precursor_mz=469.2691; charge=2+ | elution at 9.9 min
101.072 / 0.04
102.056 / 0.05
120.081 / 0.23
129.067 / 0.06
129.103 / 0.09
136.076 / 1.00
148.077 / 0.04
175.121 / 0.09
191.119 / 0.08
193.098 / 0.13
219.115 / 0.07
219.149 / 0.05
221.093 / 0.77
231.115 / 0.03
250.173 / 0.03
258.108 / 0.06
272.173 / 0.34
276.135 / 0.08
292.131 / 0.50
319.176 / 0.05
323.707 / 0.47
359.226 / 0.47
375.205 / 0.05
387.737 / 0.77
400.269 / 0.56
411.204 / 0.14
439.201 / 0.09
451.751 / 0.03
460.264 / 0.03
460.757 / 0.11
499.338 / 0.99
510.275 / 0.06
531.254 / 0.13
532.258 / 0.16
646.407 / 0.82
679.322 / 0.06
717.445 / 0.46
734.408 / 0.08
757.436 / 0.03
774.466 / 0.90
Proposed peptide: YGAFVKPR
Est. probability: 0.99
PTMs: none
Error: +5.9 ppm
Matched intensity: 91%
Backbone bonds with an ion: 7 of 7
Organism: Acididesulfobacillus acetoxydans
Order not fixed by the main ion series: none
Interpreted peaks:
101.072: int GA-28
120.081: imm(F)
129.067: int GA
136.076: imm(Y)
175.121: y1
191.119: int AF-28
193.098: a2
219.115: int AF
221.093: b2
250.173: y4(2+)
272.173: y2
276.135: int GAF
292.131: b3
323.707: y5(2+)
359.226: y6(2+)
375.205: int GAFV
387.737: y7(2+)
400.269: y3
411.204: a4
439.201: b4
460.264: precursor-18(2+)
460.757: precursor-17(2+)
499.338: y4
646.407: y5
717.445: y6
757.436: y7-17
774.466: y7

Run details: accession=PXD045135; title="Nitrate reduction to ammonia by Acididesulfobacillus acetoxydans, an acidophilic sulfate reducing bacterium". This sample is of Acididesulfobacillus acetoxydans origin. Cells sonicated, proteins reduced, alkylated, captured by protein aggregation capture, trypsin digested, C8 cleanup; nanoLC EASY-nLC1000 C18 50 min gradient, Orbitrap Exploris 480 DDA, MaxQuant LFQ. Experimental condition: strain: DSM 29876; material: cells; medium: anoxic basal medium with glycerol and yeast extract; time: mid-exponential phase; treatment: nitrate as electron acceptor (20 mM nitrate). The digestion used trypsin. Precursors were fragmented using HCD; instrument: Orbitrap Exploris 480.